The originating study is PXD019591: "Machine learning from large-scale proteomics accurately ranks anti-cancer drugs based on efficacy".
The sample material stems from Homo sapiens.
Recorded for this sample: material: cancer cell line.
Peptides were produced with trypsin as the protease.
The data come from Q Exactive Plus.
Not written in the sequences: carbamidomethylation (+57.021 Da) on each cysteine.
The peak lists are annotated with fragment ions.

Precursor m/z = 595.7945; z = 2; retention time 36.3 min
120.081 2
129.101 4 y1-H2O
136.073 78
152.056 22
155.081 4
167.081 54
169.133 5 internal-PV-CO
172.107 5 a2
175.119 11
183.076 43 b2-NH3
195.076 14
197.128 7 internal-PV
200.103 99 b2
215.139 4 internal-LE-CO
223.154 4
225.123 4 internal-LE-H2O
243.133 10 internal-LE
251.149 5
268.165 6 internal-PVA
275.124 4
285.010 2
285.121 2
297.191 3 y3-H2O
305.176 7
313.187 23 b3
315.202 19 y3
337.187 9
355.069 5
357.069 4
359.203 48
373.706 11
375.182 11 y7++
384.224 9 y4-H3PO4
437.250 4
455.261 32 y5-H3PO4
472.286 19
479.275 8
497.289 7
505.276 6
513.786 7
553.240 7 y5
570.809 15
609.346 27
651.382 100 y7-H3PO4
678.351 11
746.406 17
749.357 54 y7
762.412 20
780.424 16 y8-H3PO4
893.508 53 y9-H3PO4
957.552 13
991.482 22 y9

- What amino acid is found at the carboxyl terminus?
  Lysine, i.e. K.

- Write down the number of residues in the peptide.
  The peptide is 11 residues long.

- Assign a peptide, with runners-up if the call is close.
  1. AQLEPVAS[+79.9663]PAK - firm, 99%

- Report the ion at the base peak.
  m/z 651.382 represents y7-H3PO4, namely the last 7 residues (PVASPAK), charge 1+ after loss of phosphoric acid.

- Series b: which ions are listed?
  b2 and b3.

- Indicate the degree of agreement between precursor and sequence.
  Computed m/z 595.7945, giving 0.0 ppm error.